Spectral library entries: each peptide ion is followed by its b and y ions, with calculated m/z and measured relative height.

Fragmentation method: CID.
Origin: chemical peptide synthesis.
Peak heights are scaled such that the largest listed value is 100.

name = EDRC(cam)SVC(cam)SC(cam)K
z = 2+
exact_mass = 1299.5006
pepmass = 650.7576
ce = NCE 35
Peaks
307.143 8.5 y2; 374.158 3.1 b6^2; 394.175 16.3 y3; 401.178 4.9 b3;
450.672 5.9 y7^2; 497.689 2.7 b8^2; 528.723 63.7 y8^2; 554.206 37.1 y4;
561.209 4.6 b4; 586.236 100.0 y9^2; 747.309 27.3 b6; 900.337 5.2 y7;
907.340 22.6 b7; 994.372 15.9 b8; 1154.402 11.9 b9

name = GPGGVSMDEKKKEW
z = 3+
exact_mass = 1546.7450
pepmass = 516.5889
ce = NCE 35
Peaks
155.081 1.5 b2; 205.097 4.9 y1; 212.103 1.3 b3; 269.124 1.3 b4;
334.140 1.1 y2; 359.716 4.0 y5^2; 368.193 4.5 b5; 424.237 9.1 y6^2;
455.225 2.7 b6; 479.719 5.4 b10^2; 547.271 2.3 y8^2; 586.265 2.5 b7;
590.787 16.0 y9^2; 607.814 2.5 b12^2; 640.321 18.1 y10^2; 668.832 14.5 y11^2;
672.335 8.3 b13^2; 697.343 100.0 y12^2; 701.292 4.6 b8; 745.869 0.8 y13^2;
830.335 1.4 b9; 847.467 0.9 y6; 958.430 0.2 b10; 962.494 0.2 y7;
1093.535 0.1 y8; 1180.567 0.1 y9

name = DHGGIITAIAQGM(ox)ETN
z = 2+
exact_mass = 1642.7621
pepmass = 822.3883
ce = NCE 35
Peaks
234.108 0.3 y2; 253.093 0.6 b2; 310.115 1.3 b3; 363.151 1.7 y3;
367.136 2.7 b4; 383.198 0.9 b8^2; 475.259 0.9 b10^2; 480.220 10.8 b5;
510.186 1.8 y4; 539.288 0.9 b11^2; 567.208 13.2 y5; 593.304 23.7 b6;
641.316 3.7 b13^2; 694.352 11.5 b7; 695.266 22.9 y6; 705.838 8.4 b14^2;
756.362 54.5 b15^2; 764.875 9.1 y15^2; 765.389 34.3 b8; 766.304 100.0 y7;
878.473 94.0 b9; 879.388 41.0 y8; 949.510 38.7 b10; 950.425 22.8 y9;
1051.472 21.3 y10; 1077.569 37.1 b11; 1134.590 5.0 b12; 1164.557 10.4 y11;
1277.641 0.6 y12; 1281.626 8.5 b13; 1334.662 1.1 y13; 1391.683 0.2 y14;
1410.668 4.7 b14; 1511.716 0.8 b15

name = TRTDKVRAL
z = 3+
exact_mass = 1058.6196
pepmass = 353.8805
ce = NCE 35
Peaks
132.102 2.0 y1; 180.106 0.3 b3^2; 180.124 0.3 y3^2; 203.139 2.3 y2;
229.658 8.9 y4^2; 237.619 4.1 b4^2; 258.156 8.6 b2; 293.705 32.3 y5^2;
301.666 8.1 b5^2; 351.201 0.1 b6^2; 351.219 0.1 y6^2; 359.204 29.6 b3;
359.240 29.6 y3; 401.743 5.5 y7^2; 429.251 3.5 b7^2; 458.309 60.1 y4;
464.770 13.6 b8^2; 474.231 100.0 b4; 479.793 1.9 y8^2; 586.404 2.3 y5;
602.326 9.4 b5; 701.394 0.3 b6; 701.430 0.3 y6; 802.478 0.1 y7

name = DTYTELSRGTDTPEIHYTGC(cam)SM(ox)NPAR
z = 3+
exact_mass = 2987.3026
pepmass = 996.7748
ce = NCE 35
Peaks
302.647 0.4 y5^2; 343.209 3.0 y3; 346.163 0.2 y6^2; 380.145 1.1 b3;
426.179 0.5 y7^2; 457.252 2.9 y4; 481.193 1.1 b4; 505.213 0.2 y9^2;
512.241 0.6 b9^2; 604.287 1.6 y5; 610.235 1.1 b5; 620.278 0.7 b11^2;
655.274 20.0 y11^2; 670.802 2.8 b12^2; 691.319 6.1 y6; 711.816 15.6 y12^2;
719.328 1.7 b13^2; 723.320 3.7 b6; 776.338 3.6 y13^2; 783.850 5.8 b14^2;
810.352 0.9 b7; 824.864 11.1 y14^2; 840.392 4.5 b15^2; 851.350 10.9 y7;
875.388 100.0 y15^2; 908.371 54.0 y8; 908.921 54.0 b16^2; 932.901 2.5 y16^2;
966.453 13.2 b8; 983.425 2.4 y17^2; 990.453 0.2 b17^2; 1009.419 34.9 y9;
1023.474 3.0 b9; 1040.977 19.2 b18^2; 1069.487 5.2 b19^2; 1124.522 8.2 b10;
1133.502 3.3 y20^2; 1149.503 5.2 b20^2; 1172.482 45.5 y10; 1190.044 4.1 y21^2;
1239.549 99.7 b11; 1254.566 3.5 y22^2; 1266.536 3.2 b22^2; 1305.090 1.6 y23^2;
1309.541 22.8 y11; 1323.558 9.6 b23^2; 1340.596 25.6 b12; 1372.084 0.5 b24^2;
1386.621 1.9 y24^2; 1407.603 5.4 b25^2; 1422.625 3.1 y12; 1437.649 0.3 b13;
1551.668 1.8 y13; 1566.692 19.7 b14; 1648.721 0.7 y14; 1679.776 25.2 b15;
1749.768 0.5 y15; 1816.835 0.8 b16

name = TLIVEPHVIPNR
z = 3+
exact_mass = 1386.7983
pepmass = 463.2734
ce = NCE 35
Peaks
175.119 0.1 y1; 215.139 11.1 b2; 250.153 0.1 y4^2; 289.162 0.1 y2;
328.223 3.4 b3; 368.217 0.4 y6^2; 386.215 0.6 y3; 395.727 0.2 b7^2;
416.743 5.5 y7^2; 427.292 0.6 b4; 445.261 0.8 b8^2; 481.264 2.2 y8^2;
499.299 0.4 y4; 501.803 0.2 b9^2; 530.799 15.5 y9^2; 550.329 0.1 b10^2;
556.334 1.0 b5; 587.341 100.0 y10^2; 598.367 0.2 y5; 607.351 0.1 b11^2;
643.883 0.7 y11^2; 735.426 0.1 y6; 832.479 0.2 y7; 961.521 0.1 y8

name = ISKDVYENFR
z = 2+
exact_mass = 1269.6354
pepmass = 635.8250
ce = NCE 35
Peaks
201.123 1.0 b2; 272.160 0.4 b5^2; 322.187 5.0 y2; 329.218 6.8 b3;
414.206 0.1 y6^2; 418.213 0.1 b7^2; 436.230 12.8 y3; 444.245 21.4 b4;
471.719 0.7 y7^2; 535.767 80.8 y8^2; 543.314 28.7 b5; 565.273 20.5 y4;
579.283 59.9 y9^2; 706.377 7.0 b6; 728.336 81.8 y5; 827.405 46.1 y6;
835.420 5.4 b7; 942.432 100.0 y7; 949.463 3.2 b8; 1070.526 10.2 y8;
1096.531 2.3 b9; 1157.559 3.5 y9

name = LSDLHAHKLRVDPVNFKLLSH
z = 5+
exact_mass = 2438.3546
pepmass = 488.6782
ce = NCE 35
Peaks
156.077 4.8 y1; 178.600 0.1 y3^2; 199.795 0.1 y5^3; 201.123 6.6 b2;
235.142 2.9 y4^2; 243.109 2.1 y2; 248.818 0.1 y6^3; 258.801 0.1 b7^3;
283.650 0.9 b5^2; 299.190 2.7 y5^2; 316.150 3.7 b3; 319.169 0.5 b6^2;
339.194 0.2 b9^3; 352.206 0.2 y9^3; 356.193 2.3 y3; 372.724 0.9 y6^2;
387.698 0.7 b7^2; 390.549 0.6 y10^3; 391.228 0.5 b10^3; 424.251 0.4 b11^3;
429.745 2.0 y7^2; 451.746 4.0 b8^2; 469.277 16.5 y4; 479.279 2.1 y8^2;
494.944 0.8 b13^3; 508.288 0.3 b9^2; 513.300 3.6 y13^3; 527.806 31.3 y9^2;
527.967 31.3 b14^3; 566.293 5.4 b5; 585.319 100.0 y10^2; 597.372 2.8 y5;
601.684 6.8 y15^3; 625.363 8.3 y16^3; 634.854 1.2 y11^2; 635.873 2.8 b11^2;
671.050 10.5 y17^3; 693.386 0.8 b12^2; 695.397 1.8 b18^3; 712.904 0.6 y12^2;
741.912 0.6 b13^2; 744.440 1.2 y6; 747.087 0.1 y19^3; 769.446 0.3 y13^2;
774.389 0.1 b7; 776.097 0.3 y20^3; 833.494 0.5 y14^2; 848.468 4.5 b15^2;
858.483 2.6 y7; 902.484 0.1 b8; 922.002 1.5 b16^2; 937.542 0.1 y16^2;
957.552 0.1 y8; 1015.568 0.1 b9; 1042.592 0.1 b18^2; 1054.604 0.3 y9

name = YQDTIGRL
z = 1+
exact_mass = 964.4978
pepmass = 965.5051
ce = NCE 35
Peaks
288.203 0.5 y2; 292.129 2.7 b2; 345.224 2.8 y3; 407.156 5.2 b3;
458.309 4.9 y4; 508.204 5.9 b4; 559.356 100.0 y5; 621.288 4.5 b5;
674.383 12.1 y6; 678.309 0.8 b6; 802.442 1.6 y7; 834.410 31.9 b7

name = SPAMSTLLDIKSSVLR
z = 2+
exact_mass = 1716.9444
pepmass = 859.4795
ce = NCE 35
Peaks
256.129 6.3 b3; 288.203 3.0 y2; 387.170 12.4 b4; 387.271 12.4 y3;
459.274 1.7 y8^2; 474.202 18.5 b5; 474.303 18.5 y4; 515.816 3.5 y9^2;
561.336 44.5 y5; 572.358 2.9 y10^2; 575.249 2.7 b6; 622.831 7.6 b12^2;
622.882 7.6 y11^2; 666.347 26.6 b13^2; 666.398 26.6 y12^2; 689.430 60.7 y6;
715.882 12.1 b14^2; 731.919 30.4 y13^2; 767.437 37.7 y14^2; 772.424 6.1 b15^2;
801.417 17.8 b8; 802.515 84.4 y7; 815.963 26.9 y15^2; 916.444 34.2 b9;
917.541 93.6 y8; 1029.529 19.0 b10; 1030.625 100.0 y9; 1143.710 50.5 y10;
1157.623 10.0 b11; 1244.656 49.2 b12; 1244.757 49.2 y11; 1331.688 51.1 b13;
1331.789 51.1 y12; 1430.756 4.3 b14; 1462.830 13.4 y13; 1533.867 7.1 y14;
1543.840 9.7 b15